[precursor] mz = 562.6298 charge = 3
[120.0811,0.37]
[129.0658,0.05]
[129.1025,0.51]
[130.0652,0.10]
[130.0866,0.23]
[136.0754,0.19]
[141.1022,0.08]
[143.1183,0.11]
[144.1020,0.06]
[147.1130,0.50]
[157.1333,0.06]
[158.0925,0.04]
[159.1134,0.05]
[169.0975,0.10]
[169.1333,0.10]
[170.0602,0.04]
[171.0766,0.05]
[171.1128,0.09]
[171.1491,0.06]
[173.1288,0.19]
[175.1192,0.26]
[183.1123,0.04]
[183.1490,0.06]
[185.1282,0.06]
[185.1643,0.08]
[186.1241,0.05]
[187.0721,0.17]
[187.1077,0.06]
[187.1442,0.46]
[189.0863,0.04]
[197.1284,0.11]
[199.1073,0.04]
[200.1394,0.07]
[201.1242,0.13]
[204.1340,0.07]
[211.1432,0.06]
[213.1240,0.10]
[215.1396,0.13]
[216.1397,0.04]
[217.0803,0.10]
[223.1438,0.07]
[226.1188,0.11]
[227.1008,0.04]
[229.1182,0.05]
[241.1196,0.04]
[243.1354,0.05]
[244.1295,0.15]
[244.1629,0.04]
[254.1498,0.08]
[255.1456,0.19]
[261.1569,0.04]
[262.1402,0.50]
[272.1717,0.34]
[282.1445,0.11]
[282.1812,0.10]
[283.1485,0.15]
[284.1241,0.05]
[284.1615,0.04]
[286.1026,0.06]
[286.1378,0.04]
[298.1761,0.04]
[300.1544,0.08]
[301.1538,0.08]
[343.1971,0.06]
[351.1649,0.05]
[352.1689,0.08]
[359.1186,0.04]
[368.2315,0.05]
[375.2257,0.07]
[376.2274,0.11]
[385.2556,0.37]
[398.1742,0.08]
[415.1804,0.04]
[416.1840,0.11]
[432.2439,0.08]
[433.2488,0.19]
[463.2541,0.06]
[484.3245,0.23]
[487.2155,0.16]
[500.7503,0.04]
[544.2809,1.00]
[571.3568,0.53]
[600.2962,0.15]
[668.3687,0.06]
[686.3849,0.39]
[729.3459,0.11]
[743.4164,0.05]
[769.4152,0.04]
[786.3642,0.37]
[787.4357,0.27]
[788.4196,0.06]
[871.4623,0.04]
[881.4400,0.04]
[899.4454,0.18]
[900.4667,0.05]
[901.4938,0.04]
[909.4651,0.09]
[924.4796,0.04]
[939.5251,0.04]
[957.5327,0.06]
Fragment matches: 158.0925 y(1)-NH3, 169.0975 b(2)-NH3, 171.0766 b(4)-NH3++, 175.1192 y(1), 186.1241 b(2), 255.1456 y(2)-NH3, 272.1717 y(2), 282.1445 int GEI-H2O, 284.1241 b(3)-NH3, 300.1544 int GEI, 301.1538 b(3), 359.1186 int GDGE, 368.2315 y(3)-NH3, 385.2556 y(3), 415.1804 int DGEI, 484.3245 y(4), 487.2155 b(5), 500.7503 b(10)++, 571.3568 y(5), 600.2962 b(6), 668.3687 y(6)-H2O, 686.3849 y(6), 729.3459 b(7), 769.4152 y(7)-H2O, 786.3642 b(8), 787.4357 y(7), 881.4400 b(9)-H2O, 899.4454 b(9), 939.5251 y(9)-H2O, 957.5327 y(9)
Candidate: KGDGEIEGLTDSVLPR
Confidence: 0.99
Modifications: none | Chemical formula: C71H120N20O27 | Calculated monoisotopic mass: 1684.8632 Da | Mass error: +2.6 ppm | Cleavages seen: 13 of 15 | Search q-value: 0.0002 | Species: Caenorhabditis elegans

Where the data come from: Organisms in this study: Caenorhabditis elegans and Homo sapiens. Proteins were proteolysed with trypsin. Acquisition: HCD on Q Exactive HF.